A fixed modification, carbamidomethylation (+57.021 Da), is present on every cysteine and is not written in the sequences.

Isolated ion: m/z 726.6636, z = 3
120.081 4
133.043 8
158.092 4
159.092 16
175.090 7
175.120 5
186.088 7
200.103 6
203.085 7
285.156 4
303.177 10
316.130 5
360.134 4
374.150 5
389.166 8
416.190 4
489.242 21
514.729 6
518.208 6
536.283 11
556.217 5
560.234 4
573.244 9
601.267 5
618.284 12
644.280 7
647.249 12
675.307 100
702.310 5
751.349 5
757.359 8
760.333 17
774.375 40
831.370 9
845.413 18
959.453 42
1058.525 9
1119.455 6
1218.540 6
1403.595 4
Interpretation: MAWEEIAQCVNAVGEGEQR with an M+1 precursor
Match probability: 90%
Other candidates: n/a
Modified residues: only the fixed ones | Molecular formula: C90H141N27O32S2 | Calculated monoisotopic mass: 2175.9677 Da | Share of listed intensity explained: 85% | Bond coverage: 15 of 18 | Protein's organism: Homo sapiens | Residues whose order the peaks leave open: M1-A2, Q8-C9, G16-E17
Fragment ions: 675.307 = y(6), 959.453 = y(9), 774.375 = y(7), 489.242 = y(4), 845.413 = y(8), 760.333 = b(6), 159.092 = immonium W, 647.249 = b(5), 618.284 = y(5), 303.177 = y(2), 831.370 = b(7), 1058.525 = y(10), 133.043 = immonium C(cam), 389.166 = b(3), 203.085 = b(2), 175.090 = a(2), 186.088 = NA internal, 1218.540 = b(10), 518.208 = b(4), 1119.455 = b(9), 200.103 = AQ internal, 374.150 = CVN internal, 175.120 = y(1), 316.130 = WE internal, 158.092 = y(1)-17, 360.134 = AQC internal, 285.156 = VNA internal, 1403.595 = b(12)

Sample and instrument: Sample: Homo sapiens. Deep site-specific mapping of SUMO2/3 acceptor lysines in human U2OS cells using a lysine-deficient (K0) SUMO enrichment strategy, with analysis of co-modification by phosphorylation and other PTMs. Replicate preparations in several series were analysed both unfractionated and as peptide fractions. Peptides were produced with trypsin as the protease. The experiment used HCD for fragmentation.